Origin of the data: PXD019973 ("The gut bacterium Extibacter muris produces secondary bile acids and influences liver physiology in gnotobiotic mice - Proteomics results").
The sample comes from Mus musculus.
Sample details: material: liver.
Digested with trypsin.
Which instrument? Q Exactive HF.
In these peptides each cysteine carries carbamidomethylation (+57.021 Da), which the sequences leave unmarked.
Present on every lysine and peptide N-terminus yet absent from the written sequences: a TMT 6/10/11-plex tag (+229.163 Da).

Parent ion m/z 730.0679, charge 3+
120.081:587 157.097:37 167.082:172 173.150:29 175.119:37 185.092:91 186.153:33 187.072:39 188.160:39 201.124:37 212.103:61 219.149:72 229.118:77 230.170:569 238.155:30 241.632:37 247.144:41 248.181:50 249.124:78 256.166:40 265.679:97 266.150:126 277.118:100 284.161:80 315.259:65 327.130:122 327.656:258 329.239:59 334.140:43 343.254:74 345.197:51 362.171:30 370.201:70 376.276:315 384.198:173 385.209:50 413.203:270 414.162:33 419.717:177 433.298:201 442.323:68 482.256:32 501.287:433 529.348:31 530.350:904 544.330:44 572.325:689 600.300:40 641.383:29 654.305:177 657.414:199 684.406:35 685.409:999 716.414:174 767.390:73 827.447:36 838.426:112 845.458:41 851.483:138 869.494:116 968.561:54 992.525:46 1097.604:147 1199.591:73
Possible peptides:
* VGDAIPSVEVFEGEPGK (prob. 0.99)
Molecular formula: C93[13C]8H160N20[15N]2O31
Calculated monoisotopic mass: 2187.1829 Da
Intensity explained: 77%
Bonds covered: 13 of 16
Protein's organism: Mus musculus
Observed mass: 2187.182 Da
Order taken from the database: G2-D3, P6-S7, G13-E14
Ion assignments: 120.08 = imm F, 157.10 = PS-CO internal, 167.08 = PS-H2O internal, 185.09 = PS internal, 187.07 = DA internal, 201.12 = VE-CO internal, 219.15 = VF-CO internal, 229.12 = VE internal, 230.17 = cleaved tag, 247.14 = VF internal, 249.12 = FE-CO internal, 265.68 = y3++, 266.15 = PSV-H2O internal, 277.12 = FE internal, 284.16 = PSV internal, 329.24 = b1, 334.14 = FEG internal, 376.28 = y1, 413.20 = PSVE internal, 433.30 = y2, 501.29 = b3, 530.35 = y3, 544.33 = a4, 572.33 = b4, 641.38 = y4-H2O, 657.41 = a5, 685.41 = b5, 716.41 = y5, 827.45 = y6-H2O, 845.46 = y6, 851.48 = b7-H2O, 869.49 = b7, 968.56 = b8, 992.53 = y7, 1097.60 = b9